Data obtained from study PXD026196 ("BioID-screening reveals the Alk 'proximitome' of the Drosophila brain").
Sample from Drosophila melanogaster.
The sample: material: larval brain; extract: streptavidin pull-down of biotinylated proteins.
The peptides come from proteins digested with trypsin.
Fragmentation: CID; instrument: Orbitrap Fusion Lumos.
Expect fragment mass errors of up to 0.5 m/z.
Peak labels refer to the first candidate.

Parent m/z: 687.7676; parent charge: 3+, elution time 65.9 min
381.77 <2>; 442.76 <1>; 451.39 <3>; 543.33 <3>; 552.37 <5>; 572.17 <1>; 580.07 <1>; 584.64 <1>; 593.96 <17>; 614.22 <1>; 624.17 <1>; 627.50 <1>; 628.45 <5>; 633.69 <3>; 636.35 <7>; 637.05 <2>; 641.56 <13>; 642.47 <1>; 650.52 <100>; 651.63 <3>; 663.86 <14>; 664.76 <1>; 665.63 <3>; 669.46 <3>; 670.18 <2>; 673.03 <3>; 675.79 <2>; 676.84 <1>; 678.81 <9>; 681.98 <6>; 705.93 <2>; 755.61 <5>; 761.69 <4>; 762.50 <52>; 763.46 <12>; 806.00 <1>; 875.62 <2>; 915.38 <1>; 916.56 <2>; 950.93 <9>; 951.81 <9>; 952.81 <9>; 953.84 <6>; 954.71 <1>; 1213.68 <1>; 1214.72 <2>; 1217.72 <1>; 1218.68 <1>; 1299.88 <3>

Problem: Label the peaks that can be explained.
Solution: 451.39 is y1, 552.37 is y2, 665.63 is y3, 762.50 is y4, 381.77 is y4++, 875.62 is y5, 543.33 is b4++, 593.96 is b5++, 1299.88 is b6, 650.52 is b6++, 755.61 is b8++, 641.56 is b6-H2O++, 681.98 is parent-H2O+++, 763.46 is y4 isotope

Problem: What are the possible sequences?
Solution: {"[TMTpro]-K[TMTpro]FSNTIPITK[TMTpro]": "99%"}

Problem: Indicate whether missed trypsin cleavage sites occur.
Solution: The number of missed sites is 1: after K1.

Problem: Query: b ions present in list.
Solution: b4, b5, b6 and b8.

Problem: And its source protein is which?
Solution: LD11307p (Dmel\CG8545, A1Z909), residues 637 to 646; it is shared, with other genes numbering 1.

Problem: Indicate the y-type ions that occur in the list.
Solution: y1, y2, y3, y4 and y5.